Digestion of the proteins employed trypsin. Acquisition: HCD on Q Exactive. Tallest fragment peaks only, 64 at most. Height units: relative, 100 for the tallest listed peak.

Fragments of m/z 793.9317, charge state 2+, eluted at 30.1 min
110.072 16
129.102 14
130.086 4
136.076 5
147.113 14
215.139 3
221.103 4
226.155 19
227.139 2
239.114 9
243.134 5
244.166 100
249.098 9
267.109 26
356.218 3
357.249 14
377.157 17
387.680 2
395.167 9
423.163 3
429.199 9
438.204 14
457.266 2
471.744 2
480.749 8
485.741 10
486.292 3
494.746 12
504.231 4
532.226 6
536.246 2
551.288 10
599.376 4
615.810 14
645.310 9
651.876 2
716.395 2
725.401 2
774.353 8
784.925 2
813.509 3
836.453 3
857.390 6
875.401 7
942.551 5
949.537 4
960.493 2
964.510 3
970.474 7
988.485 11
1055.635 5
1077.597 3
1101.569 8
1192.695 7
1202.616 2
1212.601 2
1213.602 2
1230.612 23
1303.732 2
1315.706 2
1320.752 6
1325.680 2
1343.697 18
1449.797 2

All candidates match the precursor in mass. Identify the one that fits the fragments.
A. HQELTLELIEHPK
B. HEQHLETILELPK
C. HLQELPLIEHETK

B, sequence HEQHLETILELPK.

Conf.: near certain
Matched peaks:
  147.113 y1
  244.166 y2
  357.249 y3
  486.292 y4
  599.376 y5
  813.509 y7
  942.551 y8
  1055.635 y9
  1192.695 y10
  1320.752 y11
  1449.797 y12
  725.401 y12++
  267.109 b2
  395.167 b3
  532.226 b4
  645.310 b5
  774.353 b6
  387.680 b6++
  875.401 b7
  438.204 b7++
  988.485 b8
  494.746 b8++
  1101.569 b9
  551.288 b9++
  1230.612 b10
  615.810 b10++
  1343.697 b11
  129.102 y1-H2O
  130.086 y1-NH3
  226.155 y2-H2O
  227.139 y2-NH3
  1303.732 y11-NH3
  651.876 y11-H2O++
  716.395 y12-H2O++
  249.098 b2-H2O
  377.157 b3-H2O
  857.390 b7-H2O
  429.199 b7-H2O++
  970.474 b8-H2O
  485.741 b8-H2O++
  1212.601 b10-H2O
  1325.680 b11-H2O
  239.114 a2
  504.231 a4
  960.493 a8
  1202.616 a10
  1315.706 a11
  784.925 prec-H2O++
  215.139 int TI
  243.134 int LE
  356.218 int ILE
  457.266 int LETI
  110.072 Imm-H
  1213.602 b10-H2O 13C